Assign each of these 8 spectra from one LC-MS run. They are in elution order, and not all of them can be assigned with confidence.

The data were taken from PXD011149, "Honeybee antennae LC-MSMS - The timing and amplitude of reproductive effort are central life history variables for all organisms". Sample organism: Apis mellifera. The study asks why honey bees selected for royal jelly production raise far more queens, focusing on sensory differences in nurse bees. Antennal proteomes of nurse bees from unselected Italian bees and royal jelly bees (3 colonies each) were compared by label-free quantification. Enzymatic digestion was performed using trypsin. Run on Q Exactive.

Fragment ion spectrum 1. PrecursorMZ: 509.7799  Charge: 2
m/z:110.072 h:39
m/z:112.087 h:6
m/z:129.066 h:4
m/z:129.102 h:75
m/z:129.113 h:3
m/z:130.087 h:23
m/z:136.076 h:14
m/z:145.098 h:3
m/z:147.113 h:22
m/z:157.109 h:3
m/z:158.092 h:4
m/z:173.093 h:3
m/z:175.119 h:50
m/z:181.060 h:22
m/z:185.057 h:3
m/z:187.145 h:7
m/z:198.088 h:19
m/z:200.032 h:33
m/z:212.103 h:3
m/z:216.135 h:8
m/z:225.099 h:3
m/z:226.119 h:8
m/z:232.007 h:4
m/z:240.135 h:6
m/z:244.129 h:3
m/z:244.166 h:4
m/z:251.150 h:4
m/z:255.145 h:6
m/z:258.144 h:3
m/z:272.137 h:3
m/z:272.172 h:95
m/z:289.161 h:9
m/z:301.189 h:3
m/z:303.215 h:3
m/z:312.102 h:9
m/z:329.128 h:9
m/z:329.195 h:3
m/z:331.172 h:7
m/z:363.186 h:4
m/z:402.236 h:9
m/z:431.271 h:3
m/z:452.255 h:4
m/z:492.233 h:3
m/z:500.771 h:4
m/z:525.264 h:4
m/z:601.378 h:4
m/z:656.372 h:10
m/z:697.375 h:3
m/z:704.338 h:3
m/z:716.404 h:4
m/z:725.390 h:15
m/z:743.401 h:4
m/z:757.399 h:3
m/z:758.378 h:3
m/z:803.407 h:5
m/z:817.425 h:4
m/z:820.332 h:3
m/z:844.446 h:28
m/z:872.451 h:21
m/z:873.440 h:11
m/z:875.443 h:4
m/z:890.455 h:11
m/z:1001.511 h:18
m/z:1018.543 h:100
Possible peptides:
1) KRLEESEK	80%
Assignments: 112.087: imm. R-NH3, 129.102: y1-H2O, 129.113: imm. R, 130.087: y1-NH3, 147.113: y1, 258.144: y2-H2O, 363.186: y3, 492.233: y4, 500.771: parent-H2O^2, 656.372: b5, 725.390: b6-H2O, 743.401: b6, 872.451: b7, 873.440: y7-NH3, 890.455: y7

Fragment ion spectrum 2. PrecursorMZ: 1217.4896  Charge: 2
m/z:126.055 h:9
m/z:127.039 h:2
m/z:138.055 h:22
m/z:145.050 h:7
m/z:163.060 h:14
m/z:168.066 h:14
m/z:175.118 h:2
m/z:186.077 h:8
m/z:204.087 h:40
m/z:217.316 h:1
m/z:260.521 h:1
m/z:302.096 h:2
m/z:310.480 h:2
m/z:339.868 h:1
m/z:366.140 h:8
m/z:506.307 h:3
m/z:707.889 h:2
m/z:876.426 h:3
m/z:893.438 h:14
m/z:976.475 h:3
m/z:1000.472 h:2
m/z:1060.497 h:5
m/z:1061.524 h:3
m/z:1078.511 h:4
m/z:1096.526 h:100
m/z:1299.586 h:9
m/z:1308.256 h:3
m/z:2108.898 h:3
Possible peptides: not identified

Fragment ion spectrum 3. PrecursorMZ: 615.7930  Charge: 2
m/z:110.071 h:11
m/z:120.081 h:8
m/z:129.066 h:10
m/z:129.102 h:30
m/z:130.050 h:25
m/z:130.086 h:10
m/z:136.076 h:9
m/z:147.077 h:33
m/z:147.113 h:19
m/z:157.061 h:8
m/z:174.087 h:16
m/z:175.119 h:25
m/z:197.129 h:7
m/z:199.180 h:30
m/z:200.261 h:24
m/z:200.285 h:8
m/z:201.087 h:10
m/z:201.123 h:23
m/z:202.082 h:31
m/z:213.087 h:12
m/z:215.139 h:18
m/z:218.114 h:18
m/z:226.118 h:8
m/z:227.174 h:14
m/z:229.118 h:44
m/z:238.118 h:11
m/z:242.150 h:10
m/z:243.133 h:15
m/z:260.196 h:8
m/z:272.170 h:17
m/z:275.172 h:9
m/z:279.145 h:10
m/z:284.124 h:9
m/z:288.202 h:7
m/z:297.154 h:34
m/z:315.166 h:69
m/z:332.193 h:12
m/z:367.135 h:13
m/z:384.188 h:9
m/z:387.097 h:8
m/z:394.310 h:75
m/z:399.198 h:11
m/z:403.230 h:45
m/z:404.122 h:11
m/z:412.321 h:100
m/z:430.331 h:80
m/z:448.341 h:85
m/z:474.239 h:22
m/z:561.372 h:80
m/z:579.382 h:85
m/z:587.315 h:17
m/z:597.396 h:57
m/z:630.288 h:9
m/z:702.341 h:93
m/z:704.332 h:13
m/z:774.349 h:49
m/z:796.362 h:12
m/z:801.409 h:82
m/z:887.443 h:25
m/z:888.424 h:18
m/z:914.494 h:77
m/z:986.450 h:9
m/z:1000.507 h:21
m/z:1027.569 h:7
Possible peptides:
1) LLQC(+57.02)DPSAQAQ	75%
Assignments: 129.066: y1-H2O, 130.050: y1-NH3, 147.077: y1, 199.180: a2, 201.087: y2-NH3, 218.114: y2, 227.174: b2, 399.198: y4-H2O, 630.288: b5, 796.362: b7-H2O
Likely also present: NSIIVSPDAGGAK (2+, m/z 614.83): 147.113: y1, 202.082: b2, 275.172: y3, 315.166: b3, 332.193: y4, 403.230: y5, 702.341: y8, 801.409: y9, 914.494: y10

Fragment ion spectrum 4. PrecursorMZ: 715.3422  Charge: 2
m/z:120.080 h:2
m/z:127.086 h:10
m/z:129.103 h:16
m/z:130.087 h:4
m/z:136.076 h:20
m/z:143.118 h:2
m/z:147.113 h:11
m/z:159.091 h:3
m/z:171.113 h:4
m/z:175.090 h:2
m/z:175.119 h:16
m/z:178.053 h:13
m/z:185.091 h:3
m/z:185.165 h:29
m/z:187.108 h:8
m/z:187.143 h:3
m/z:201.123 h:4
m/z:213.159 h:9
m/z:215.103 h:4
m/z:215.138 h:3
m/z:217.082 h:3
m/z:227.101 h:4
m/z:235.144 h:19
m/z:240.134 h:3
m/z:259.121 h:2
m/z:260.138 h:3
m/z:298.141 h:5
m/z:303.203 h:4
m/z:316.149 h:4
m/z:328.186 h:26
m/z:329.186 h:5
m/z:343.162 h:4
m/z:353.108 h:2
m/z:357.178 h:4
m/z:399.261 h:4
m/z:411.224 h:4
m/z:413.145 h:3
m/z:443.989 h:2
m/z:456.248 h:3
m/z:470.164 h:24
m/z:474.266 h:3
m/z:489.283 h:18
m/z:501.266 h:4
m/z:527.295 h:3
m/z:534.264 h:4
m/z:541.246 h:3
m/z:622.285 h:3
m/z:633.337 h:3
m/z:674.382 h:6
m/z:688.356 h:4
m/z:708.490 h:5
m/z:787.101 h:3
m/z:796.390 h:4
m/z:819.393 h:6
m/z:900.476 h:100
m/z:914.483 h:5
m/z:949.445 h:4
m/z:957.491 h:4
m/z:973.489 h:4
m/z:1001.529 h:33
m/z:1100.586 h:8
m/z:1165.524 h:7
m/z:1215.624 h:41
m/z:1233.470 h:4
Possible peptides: no reliable match
Seems to contain ions of: LVDVTPEIEKER (2+, m/z 714.39): 175.119: y1, 213.159: b2, 328.186: b3, 674.382: y5, 900.476: y7, 1001.529: y8, 1215.624: y10

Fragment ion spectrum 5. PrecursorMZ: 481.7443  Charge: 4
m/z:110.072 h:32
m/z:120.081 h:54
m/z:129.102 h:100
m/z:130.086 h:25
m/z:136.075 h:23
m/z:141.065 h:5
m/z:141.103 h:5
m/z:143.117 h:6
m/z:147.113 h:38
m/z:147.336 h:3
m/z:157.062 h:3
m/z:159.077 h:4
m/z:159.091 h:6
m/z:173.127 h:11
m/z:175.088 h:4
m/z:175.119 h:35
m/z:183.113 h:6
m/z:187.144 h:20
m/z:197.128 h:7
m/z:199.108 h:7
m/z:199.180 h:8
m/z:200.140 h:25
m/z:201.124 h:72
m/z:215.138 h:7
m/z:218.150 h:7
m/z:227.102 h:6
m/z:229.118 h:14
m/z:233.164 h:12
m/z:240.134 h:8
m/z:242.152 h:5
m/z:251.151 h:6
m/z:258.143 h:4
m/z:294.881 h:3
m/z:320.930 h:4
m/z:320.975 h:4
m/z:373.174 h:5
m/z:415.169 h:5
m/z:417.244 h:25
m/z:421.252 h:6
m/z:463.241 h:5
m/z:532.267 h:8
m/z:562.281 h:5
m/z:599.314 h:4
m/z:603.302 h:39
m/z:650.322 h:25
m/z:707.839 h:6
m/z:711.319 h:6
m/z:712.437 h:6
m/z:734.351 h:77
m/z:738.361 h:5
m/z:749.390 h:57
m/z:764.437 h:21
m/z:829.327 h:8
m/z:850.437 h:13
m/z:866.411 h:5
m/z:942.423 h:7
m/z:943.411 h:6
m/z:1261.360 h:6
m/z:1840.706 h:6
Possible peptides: unknown

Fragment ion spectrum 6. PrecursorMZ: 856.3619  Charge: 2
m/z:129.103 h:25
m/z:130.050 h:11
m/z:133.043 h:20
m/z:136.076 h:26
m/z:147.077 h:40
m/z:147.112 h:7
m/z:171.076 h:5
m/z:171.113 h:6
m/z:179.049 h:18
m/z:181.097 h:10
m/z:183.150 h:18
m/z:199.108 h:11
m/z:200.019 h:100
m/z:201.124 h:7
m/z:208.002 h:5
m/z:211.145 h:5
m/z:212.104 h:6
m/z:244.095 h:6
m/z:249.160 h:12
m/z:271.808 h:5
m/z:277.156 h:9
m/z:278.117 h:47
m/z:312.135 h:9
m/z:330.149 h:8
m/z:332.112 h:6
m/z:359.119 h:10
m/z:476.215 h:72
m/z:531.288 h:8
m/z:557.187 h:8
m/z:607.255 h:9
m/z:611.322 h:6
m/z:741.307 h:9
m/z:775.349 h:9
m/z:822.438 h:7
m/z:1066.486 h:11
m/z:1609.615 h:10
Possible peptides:
1) SEDAGDIASSTAMPTMQ	90%
Chemical formula: C67H110N18O30S2
Assignments: 130.050: y1-NH3, 147.077: y1, 244.095: internal-DAG, 278.117: y2, 312.135: internal-MPT-H2O, 330.149: internal-MPT, 332.112: b3, 359.119: internal-DAGD, 476.215: y4, 557.187: b6-H2O, 607.255: y5, 741.307: b8-H2O

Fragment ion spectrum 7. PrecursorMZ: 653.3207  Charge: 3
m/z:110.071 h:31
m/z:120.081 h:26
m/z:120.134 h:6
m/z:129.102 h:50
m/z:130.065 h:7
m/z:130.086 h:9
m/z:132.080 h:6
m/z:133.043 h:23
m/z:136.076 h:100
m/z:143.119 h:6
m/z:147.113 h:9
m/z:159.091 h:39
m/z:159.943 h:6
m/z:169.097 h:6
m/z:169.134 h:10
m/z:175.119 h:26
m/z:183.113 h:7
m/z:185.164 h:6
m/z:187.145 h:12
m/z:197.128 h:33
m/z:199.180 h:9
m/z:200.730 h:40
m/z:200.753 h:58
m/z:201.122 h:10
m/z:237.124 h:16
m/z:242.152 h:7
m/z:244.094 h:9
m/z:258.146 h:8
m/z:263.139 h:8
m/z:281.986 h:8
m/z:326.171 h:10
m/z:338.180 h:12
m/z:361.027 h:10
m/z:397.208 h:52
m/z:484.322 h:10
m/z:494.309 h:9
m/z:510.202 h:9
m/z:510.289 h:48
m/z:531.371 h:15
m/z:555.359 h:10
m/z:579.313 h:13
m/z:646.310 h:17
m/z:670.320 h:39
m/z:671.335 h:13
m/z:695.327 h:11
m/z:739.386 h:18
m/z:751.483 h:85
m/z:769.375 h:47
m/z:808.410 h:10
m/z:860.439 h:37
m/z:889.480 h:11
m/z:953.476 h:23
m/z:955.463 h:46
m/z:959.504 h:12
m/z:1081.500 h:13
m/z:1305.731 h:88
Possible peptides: no peptide assigned

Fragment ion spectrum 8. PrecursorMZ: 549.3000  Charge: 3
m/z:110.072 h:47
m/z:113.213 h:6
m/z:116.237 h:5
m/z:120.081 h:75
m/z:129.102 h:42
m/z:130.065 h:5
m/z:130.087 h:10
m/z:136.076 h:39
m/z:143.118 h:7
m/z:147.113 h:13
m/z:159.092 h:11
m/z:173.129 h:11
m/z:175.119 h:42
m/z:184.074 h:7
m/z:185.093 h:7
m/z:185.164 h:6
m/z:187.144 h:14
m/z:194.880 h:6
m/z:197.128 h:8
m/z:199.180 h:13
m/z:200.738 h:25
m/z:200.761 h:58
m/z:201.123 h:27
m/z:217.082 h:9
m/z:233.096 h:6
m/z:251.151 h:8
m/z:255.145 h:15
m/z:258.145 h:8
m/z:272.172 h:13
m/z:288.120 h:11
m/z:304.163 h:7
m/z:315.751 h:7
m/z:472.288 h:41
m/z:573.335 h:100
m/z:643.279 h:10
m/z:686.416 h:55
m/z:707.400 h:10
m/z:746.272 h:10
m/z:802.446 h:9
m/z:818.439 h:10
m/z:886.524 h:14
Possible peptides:
1) EMLSEAVSLLTSLPR	90%
Chemical formula: C71H124N18O24S
Assignments: 175.119: y1, 233.096: a2, 255.145: y2-NH3, 258.145: internal-AVS, 272.172: y2, 288.120: internal-SEA, 472.288: y4, 573.335: y5, 643.279: b6-H2O, 686.416: y6